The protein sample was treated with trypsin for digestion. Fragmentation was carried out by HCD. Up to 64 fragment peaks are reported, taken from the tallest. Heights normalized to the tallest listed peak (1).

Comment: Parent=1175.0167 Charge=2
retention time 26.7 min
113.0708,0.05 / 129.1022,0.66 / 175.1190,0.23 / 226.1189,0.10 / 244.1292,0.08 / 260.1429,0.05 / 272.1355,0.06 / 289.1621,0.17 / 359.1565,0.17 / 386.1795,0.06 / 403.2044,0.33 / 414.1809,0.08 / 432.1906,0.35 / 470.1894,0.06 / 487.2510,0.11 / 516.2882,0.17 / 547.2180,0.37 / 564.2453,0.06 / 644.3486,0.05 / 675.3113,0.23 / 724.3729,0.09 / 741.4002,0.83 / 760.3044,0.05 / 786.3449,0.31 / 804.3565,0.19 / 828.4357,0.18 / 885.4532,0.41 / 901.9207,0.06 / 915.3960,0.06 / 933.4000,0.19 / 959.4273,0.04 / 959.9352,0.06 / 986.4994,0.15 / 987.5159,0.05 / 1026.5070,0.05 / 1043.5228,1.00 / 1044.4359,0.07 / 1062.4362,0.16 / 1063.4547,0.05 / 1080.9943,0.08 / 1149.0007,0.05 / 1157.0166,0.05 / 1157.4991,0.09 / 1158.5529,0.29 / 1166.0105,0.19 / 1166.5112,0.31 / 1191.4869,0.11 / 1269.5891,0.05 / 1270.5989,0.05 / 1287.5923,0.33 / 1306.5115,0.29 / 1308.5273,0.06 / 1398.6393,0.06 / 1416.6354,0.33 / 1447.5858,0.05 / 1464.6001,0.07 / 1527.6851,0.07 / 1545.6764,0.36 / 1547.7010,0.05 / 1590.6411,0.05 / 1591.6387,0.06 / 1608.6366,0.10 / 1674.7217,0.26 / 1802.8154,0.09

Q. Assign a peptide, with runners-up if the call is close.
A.
* GMKDDKEEEEDGTGSPQLNNR (prob. 0.99)

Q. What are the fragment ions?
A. y1 at 175.12, int PQ at 226.12, int KD at 244.13, int MK at 260.14, y2-NH3 at 272.14, y2 at 289.16, int KDD at 359.16, y3-NH3 at 386.18, y3 at 403.20, b4-H2O at 414.18, b4 at 432.19, int KDDK at 487.25, y4 at 516.29, b5 at 547.22, y5 at 644.35, b6 at 675.31, y6-NH3 at 724.37, y6 at 741.40, b7-H2O at 786.34, b7 at 804.36, y7 at 828.44, y8 at 885.45, b8-H2O at 915.40, b8 at 933.40, y17 2+ at 959.43, y17 2+ iso1 at 959.94, y9 at 986.50, y10 at 1043.52, b9-H2O at 1044.44, b9 at 1062.44, y19 2+ at 1080.99, y11 at 1158.55, precursor-H2O 2+ at 1166.01, precursor-NH3 2+ at 1166.51, b10 at 1191.49, y12-H2O at 1269.59, y12-H2O iso1 at 1270.60, y12 at 1287.59, b11 at 1306.51, y13 at 1416.64, y14 at 1545.68, b15 at 1608.64, y15 at 1674.72, y16 at 1802.82

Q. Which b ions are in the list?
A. b4, b5, b6, b7, b8, b9, b10, b11 and b15.